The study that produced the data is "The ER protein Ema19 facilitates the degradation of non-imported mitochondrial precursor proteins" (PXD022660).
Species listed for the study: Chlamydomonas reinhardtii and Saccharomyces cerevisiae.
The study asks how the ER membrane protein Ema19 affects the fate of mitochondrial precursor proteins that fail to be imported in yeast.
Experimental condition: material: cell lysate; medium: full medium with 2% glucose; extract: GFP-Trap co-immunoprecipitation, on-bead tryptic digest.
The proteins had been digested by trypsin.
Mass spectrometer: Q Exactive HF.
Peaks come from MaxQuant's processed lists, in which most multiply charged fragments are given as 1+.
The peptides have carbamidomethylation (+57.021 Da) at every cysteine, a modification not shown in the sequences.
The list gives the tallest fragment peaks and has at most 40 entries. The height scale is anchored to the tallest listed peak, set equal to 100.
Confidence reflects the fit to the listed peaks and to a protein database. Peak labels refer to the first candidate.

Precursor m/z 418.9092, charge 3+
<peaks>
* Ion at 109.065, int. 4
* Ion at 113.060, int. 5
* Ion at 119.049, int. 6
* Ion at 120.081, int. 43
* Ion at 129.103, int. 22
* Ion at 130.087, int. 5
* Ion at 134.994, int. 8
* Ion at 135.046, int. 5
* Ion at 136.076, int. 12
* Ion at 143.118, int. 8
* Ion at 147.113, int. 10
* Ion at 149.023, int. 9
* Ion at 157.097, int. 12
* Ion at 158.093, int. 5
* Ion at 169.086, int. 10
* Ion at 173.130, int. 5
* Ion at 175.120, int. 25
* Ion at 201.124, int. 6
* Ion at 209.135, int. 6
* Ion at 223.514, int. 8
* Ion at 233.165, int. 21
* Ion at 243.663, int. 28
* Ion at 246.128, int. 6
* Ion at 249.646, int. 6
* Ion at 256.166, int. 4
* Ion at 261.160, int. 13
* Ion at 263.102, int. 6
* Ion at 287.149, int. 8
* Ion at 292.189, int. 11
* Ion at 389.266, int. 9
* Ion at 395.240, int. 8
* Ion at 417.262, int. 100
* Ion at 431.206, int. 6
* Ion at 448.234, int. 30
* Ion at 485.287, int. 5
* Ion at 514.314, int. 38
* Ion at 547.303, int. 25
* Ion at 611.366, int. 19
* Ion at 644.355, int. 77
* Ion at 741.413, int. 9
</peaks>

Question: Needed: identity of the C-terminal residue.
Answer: Residue: arginine (R).

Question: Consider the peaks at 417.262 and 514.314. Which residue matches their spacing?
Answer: Delta = 97.052; match: proline (P) (residue mass 97.053).

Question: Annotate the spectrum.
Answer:
y1: 175.120
y3: 448.234
y4: 547.303
y5: 644.355
y6: 741.413
b3: 417.262
b3 2+: 209.135
b4: 514.314
b5: 611.366
y1-NH3: 158.093
y3-NH3: 431.206
b2-NH3: 287.149
b7-H2O 2+: 395.240
a3: 389.266
immonium F: 120.081

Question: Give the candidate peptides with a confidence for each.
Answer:
* FRIPPPVCLR (high)

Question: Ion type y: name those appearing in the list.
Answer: y1, y3, y4, y5 and y6.

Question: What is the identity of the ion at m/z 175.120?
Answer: m/z 175.120 is labelled y1, which refers to the last residue (R), charge 1+.